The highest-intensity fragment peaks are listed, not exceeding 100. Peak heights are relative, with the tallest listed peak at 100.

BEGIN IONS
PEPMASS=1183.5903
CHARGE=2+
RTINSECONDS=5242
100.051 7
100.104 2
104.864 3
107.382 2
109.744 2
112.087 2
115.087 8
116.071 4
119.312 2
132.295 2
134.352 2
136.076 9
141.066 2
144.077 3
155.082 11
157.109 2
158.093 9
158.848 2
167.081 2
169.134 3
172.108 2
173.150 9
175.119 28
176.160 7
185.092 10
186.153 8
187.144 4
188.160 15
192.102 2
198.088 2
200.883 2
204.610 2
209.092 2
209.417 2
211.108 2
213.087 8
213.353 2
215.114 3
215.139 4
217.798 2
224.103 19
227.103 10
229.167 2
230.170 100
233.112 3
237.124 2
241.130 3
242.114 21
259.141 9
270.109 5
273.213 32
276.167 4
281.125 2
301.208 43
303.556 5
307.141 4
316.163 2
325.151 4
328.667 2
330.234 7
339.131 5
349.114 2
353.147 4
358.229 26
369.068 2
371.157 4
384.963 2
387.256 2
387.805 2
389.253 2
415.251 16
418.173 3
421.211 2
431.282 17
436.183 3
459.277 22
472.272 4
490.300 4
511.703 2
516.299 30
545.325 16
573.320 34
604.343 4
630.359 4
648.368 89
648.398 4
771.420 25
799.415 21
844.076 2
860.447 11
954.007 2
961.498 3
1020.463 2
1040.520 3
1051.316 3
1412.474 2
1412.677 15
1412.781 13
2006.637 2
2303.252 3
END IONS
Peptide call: [+229.1629]-AGTGGPEPGSTYTTPDGTTITR
Chance of being right: 99%
Monoisotopic mass: 2365.1600 Da; Error: +2.5 ppm; Backbone bonds with an ion: 14 of 21; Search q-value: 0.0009; Residues whose order the peaks leave open: P6-E7, P8-S10, T11-T13, P15-D16, G17-T18
What each peak is:
230.17 whole tag
648.37 y6
301.21 b1
573.32 b5
273.21 a1
516.30 b4
175.12 y1
358.23 b2
771.42 a7
459.28 b3
242.11 int. PGS
799.42 b7
224.10 int. PGS-18
431.28 a3
545.33 a5
155.08 int. GP
860.45 y8
185.09 int. PD-28
227.10 int. PE
136.08 imm(Y)
259.14 y2-17
158.09 y1-17
213.09 int. PD
330.23 a2
270.11 int. PDG
490.30 y4
187.14 int. TI-28
215.14 int. TI
276.17 y2
371.16 int. EPGS
630.36 y6-18
1040.52 b10
961.50 y9
209.09 int. PE-18
112.09 imm(R-17)
157.11 y1-18
389.25 y3

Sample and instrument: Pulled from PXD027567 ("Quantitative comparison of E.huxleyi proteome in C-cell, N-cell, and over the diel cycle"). Biological source: Emiliania huxleyi. Proteolysis: trypsin. The spectra come from Q Exactive HF, and fragmentation was by HCD.